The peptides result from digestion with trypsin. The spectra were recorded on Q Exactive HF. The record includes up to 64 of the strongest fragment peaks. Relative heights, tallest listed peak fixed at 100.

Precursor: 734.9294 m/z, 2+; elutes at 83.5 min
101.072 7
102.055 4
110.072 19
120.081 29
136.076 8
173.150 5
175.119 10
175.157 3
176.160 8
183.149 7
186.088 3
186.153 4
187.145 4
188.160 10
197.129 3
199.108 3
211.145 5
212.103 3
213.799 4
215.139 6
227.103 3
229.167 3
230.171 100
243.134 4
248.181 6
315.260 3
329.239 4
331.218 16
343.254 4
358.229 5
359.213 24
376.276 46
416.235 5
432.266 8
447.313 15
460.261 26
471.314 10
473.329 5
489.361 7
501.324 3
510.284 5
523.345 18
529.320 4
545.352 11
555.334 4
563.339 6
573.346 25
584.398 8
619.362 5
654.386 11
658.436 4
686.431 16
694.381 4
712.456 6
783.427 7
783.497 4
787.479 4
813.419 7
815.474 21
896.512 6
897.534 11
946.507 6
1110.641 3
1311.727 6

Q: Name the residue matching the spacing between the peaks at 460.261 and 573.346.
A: The spacing comes out at 113.085. That corresponds to leucine or isoleucine (L/I), residue mass 113.084.

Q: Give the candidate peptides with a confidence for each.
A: [+229.1629]-ETLLEMFK[+229.1629] (prob. 99%)

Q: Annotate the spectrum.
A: 376.28 -> y1, 523.35 -> y2, 654.39 -> y3, 783.43 -> y4, 896.51 -> y5, 1110.64 -> y7, 359.21 -> b1, 460.26 -> b2, 573.35 -> b3, 686.43 -> b4, 815.47 -> b5, 946.51 -> b6, 555.33 -> b3-H2O, 331.22 -> a1, 432.27 -> a2, 545.35 -> a3, 658.44 -> a4, 787.48 -> a5, 187.15 -> internal TL-CO, 197.13 -> internal TL-H2O, 215.14 -> internal TL, 243.13 -> internal LE, 102.06 -> Imm-E, 120.08 -> Imm-F, 230.17 -> tag ion
Probably co-isolated: [+229.1629]-QLLQANPILESFGNAK[+229.1629], charge 3, m/z 734.43; its peaks: 447.31 -> y2, 471.31 -> b2, 584.40 -> b3, 712.46 -> b4, 783.50 -> b5, 897.53 -> b6